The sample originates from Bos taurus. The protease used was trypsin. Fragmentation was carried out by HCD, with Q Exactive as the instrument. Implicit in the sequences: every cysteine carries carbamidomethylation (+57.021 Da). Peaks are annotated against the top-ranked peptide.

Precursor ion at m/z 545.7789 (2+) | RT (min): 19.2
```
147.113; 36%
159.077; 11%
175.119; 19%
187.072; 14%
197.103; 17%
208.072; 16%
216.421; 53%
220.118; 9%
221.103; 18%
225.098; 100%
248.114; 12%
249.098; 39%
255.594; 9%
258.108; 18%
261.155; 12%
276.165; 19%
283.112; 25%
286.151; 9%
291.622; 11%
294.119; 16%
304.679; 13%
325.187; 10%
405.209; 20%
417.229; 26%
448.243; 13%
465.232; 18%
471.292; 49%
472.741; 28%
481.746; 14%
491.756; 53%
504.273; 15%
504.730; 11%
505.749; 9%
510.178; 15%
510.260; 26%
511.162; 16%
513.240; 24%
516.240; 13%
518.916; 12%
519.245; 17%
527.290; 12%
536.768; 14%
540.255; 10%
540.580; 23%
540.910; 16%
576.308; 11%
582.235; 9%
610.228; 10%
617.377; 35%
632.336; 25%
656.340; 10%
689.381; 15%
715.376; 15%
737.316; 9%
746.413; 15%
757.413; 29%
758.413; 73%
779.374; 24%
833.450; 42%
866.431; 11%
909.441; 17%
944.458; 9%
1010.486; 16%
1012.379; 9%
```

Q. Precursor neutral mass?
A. (m/z − 1.00728) × 2 = 1089.543 Da.

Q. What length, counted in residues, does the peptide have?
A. The peptide is 10 residues long.

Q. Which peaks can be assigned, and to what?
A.
- y1, 147.11
- y5, 617.38
- y6, 746.41
- y7, 833.45
- y7^2, 417.23
- y8^2, 481.75
- y9^2, 510.26
- b3, 258.11
- b9, 944.46
- y8-H2O^2, 472.74
- precursor-H2O^2, 536.77

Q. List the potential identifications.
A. AGESESNLRK, 99%

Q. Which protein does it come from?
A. Transitional endoplasmic reticulum ATPase (VCP, Q3ZBT1), residues 279 to 288.